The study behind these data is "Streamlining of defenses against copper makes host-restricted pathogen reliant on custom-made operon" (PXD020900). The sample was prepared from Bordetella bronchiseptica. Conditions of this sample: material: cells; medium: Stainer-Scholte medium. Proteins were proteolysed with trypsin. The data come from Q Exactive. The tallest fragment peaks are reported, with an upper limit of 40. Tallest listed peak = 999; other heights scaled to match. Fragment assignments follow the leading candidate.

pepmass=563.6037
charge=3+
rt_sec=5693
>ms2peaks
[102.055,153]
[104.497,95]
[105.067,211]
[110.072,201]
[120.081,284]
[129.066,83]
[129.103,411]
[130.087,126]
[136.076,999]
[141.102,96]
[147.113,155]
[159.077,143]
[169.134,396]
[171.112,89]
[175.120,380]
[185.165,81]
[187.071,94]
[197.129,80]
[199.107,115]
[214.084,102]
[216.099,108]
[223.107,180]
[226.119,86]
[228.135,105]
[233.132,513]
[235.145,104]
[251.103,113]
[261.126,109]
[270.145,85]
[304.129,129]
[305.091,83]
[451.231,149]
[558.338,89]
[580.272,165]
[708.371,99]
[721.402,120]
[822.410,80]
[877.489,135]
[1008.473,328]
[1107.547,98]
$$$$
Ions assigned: 136.076 imm. Y, 233.132 a2, 175.120 y1, 1008.473 y8, 120.081 imm. F, 223.107 internal-SY-CO, 580.272 y4, 102.055 imm. E, 451.231 y3, 159.077 internal-AS, 251.103 internal-SY, 261.126 b2, 708.371 y5, 1107.547 y9, 187.071 internal-GE, 226.119 y3²⁺, 822.410 y6, 197.129 b2-CH4SO
Ranking: {"M[Oxidation]IASYVGENKEFER": "99%"}
PTMs: oxidation on M1
Molecular formula: C73H113N19O25S
Precursor mass error: +1.0 ppm
Intensity explained: 57%
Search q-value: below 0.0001